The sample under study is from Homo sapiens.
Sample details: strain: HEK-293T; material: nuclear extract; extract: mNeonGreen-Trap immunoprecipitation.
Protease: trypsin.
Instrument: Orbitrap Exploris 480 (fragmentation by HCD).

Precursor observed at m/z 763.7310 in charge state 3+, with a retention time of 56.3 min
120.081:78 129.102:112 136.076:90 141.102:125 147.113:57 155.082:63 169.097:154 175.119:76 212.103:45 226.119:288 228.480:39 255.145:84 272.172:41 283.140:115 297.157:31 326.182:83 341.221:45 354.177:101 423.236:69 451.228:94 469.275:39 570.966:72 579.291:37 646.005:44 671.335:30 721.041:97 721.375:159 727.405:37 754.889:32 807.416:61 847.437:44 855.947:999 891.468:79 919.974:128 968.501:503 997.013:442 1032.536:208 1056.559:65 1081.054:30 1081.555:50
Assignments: [(175.12, "y1"), (423.24, "y8++"), (1056.56, "y11"), (727.41, "y15++"), (807.42, "y17++"), (855.95, "y18++"), (891.47, "y19++"), (919.97, "y20++"), (968.50, "y21++"), (997.01, "y22++"), (1032.54, "y23++"), (1081.05, "y24++"), (721.04, "y24+++"), (226.12, "b3"), (297.16, "b4"), (354.18, "b5"), (451.23, "b6"), (579.29, "b8"), (847.44, "y18-NH3++"), (326.18, "a5"), (141.10, "int(AP-CO)"), (155.08, "int(GP)"), (169.10, "int(AP)"), (212.10, "int(GPG)"), (283.14, "int(GPQ)"), (120.08, "Imm-F"), (721.38, "y24+++ iso1"), (1081.56, "y24++ iso1")]
Assignment: GAPAGPGAPGCGLARPGGGPQAFGIR (90%)
PTMs: none; Molecular formula: C99H157N33O28S; Bonds covered: 12 of 25; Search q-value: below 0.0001; Observed mass: 2288.171 Da; Residues whose order the peaks leave open: G1-A2, G10-C11, G12-R15, P16-G18, G19-I25